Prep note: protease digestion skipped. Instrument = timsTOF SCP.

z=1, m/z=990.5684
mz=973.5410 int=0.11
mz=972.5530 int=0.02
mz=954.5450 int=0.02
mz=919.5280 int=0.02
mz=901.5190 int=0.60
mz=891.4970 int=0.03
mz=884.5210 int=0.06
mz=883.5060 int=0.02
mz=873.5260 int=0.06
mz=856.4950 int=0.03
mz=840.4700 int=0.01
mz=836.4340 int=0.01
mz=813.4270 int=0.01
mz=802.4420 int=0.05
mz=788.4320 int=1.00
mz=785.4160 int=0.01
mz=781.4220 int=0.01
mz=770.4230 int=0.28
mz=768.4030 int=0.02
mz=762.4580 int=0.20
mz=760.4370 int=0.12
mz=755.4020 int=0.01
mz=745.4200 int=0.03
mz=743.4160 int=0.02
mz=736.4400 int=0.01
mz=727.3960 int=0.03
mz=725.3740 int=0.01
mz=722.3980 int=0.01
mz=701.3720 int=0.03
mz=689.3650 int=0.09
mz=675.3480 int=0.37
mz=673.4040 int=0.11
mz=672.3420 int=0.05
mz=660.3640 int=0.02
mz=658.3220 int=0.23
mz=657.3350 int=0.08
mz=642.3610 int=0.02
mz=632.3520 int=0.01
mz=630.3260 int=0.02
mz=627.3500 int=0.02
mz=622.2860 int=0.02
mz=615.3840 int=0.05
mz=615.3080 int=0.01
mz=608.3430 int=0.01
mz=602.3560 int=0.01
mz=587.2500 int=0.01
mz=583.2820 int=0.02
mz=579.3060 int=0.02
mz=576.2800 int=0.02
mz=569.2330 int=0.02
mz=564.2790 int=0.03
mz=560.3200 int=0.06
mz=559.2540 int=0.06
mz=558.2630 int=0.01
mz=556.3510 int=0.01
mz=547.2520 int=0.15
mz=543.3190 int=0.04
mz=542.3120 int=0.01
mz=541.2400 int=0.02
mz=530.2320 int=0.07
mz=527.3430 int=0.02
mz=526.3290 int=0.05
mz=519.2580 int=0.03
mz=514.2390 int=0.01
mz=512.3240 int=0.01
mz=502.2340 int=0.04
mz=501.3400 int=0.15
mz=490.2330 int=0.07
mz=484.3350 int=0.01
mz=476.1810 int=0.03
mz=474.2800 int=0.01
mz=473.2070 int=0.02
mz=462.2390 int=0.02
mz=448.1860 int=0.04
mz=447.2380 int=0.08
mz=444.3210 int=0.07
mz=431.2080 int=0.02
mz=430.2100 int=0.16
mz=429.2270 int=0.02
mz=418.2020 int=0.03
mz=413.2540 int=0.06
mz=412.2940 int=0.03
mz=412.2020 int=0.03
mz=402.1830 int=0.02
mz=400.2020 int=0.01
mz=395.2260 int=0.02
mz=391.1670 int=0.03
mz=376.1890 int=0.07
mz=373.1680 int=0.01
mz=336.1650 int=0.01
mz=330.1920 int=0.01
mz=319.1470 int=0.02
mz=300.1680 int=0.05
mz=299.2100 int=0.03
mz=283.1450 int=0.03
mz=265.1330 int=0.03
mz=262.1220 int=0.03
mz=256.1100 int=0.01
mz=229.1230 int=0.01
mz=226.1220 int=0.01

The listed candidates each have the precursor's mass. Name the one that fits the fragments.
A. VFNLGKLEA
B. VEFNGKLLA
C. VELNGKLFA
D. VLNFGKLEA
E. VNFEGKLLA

B, sequence VEFNGKLLA.

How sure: 0.99
Marked peaks:
m/z 229.1230: b2
m/z 262.1220: int(FN)
m/z 299.2100: int(GKL)
m/z 300.1680: int(NGK)
m/z 319.1470: int(FNG)
m/z 376.1890: b3
m/z 391.1670: int(EFN)
m/z 412.2940: int(GKLL)
m/z 413.2540: int(NGKL)
m/z 444.3210: y4
m/z 447.2380: int(FNGK)
m/z 448.1860: int(EFNG)
m/z 462.2390: a4
m/z 473.2070: b4-NH3
m/z 490.2330: b4
m/z 501.3400: y5
m/z 519.2580: a5
m/z 530.2320: b5-NH3
m/z 547.2520: b5
m/z 615.3840: y6
m/z 657.3350: b6-H2O
m/z 658.3220: b6-NH3
m/z 675.3480: b6
m/z 745.4200: y7-NH3
m/z 760.4370: a7
m/z 762.4580: y7
m/z 770.4230: b7-H2O
m/z 788.4320: b7
m/z 873.5260: a8
m/z 883.5060: b8-H2O
m/z 891.4970: y8
m/z 901.5190: b8
m/z 972.5530: precursor-H2O
m/z 973.5410: precursor-NH3